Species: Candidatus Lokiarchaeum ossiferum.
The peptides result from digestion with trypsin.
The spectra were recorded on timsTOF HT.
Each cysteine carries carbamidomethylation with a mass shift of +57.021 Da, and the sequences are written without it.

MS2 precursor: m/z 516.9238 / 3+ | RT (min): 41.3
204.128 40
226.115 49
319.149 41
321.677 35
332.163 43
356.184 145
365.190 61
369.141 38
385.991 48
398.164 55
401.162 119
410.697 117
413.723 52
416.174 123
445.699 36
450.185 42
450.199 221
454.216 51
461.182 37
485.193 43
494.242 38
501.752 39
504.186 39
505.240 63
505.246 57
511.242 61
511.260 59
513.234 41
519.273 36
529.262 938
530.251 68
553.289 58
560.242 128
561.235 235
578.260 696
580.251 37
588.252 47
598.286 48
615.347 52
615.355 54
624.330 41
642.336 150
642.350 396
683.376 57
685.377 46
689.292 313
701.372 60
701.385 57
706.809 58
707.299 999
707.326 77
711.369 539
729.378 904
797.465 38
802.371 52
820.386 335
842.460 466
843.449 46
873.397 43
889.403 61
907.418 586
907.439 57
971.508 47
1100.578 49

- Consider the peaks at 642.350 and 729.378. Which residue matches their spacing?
  With a residue mass of 87.032, serine (S) matches the gap of 87.028.

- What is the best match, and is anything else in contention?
  KDDGILSLEQMDGK
Reliability: 99%

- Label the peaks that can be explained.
  b2-18	226.115
b6^2	321.677
b7-18^2	356.184
b7^2	365.190
b4-18	398.164
y7^2	410.697
b4	416.174
y8-17^2	445.699
y4	450.199
y8^2	454.216
y9-18^2	501.752
prec-17^3	511.242
b5	529.262
y5-17	561.235
y5	578.260
b6-18	624.330
b6	642.350
y6-18	689.292
a7	701.385
y6	707.299
b7-18	711.369
b7	729.378
y7-18	802.371
y7	820.386
b8	842.460
y8-18	889.403
y8	907.418
b9	971.508